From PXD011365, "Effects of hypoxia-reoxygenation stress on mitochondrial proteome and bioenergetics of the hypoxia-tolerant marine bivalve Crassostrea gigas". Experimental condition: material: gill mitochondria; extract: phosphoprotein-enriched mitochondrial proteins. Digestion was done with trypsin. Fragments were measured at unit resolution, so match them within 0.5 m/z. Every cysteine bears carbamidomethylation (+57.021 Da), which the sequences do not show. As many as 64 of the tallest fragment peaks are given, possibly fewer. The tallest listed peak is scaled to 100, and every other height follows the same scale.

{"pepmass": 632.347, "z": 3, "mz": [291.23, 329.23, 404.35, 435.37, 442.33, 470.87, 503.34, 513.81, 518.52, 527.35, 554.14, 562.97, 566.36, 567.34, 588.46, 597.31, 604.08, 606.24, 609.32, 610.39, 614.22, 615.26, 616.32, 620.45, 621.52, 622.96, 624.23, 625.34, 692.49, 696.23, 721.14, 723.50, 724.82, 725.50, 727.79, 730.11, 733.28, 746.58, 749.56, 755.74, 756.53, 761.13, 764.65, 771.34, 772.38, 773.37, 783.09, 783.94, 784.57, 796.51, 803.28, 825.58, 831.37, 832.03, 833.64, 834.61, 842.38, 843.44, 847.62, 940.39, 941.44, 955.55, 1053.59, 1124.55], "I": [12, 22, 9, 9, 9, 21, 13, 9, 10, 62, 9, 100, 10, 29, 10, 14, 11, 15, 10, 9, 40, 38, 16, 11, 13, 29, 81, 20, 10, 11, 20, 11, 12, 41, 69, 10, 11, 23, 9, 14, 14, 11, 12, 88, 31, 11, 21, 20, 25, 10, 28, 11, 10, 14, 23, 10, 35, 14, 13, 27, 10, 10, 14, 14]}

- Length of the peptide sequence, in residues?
  18 residues.

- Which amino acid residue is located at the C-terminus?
  Lysine, symbol K.

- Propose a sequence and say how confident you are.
  NDVLSNILAIAFGYIGSK
ID confidence: almost certain

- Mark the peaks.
  291.23: y3; 329.23: b3; 404.35: y4; 442.33: b4; 470.87: b9^2+; 513.81: y10^2+; 527.35: b10^2+; 562.97: b11^2+; 567.34: y5; 606.24: y6-H2O; 624.23: y6; 625.34: y6 iso1; 727.79: y14^2+; 746.58: b14^2+; 756.53: b7; 771.34: y7; 772.38: y7 iso1; 831.37: b16^2+; 833.64: y16^2+; 842.38: y8; 843.44: y8 iso1; 940.39: b9; 941.44: b9 iso1; 955.55: y9; 1053.59: b10; 1124.55: b11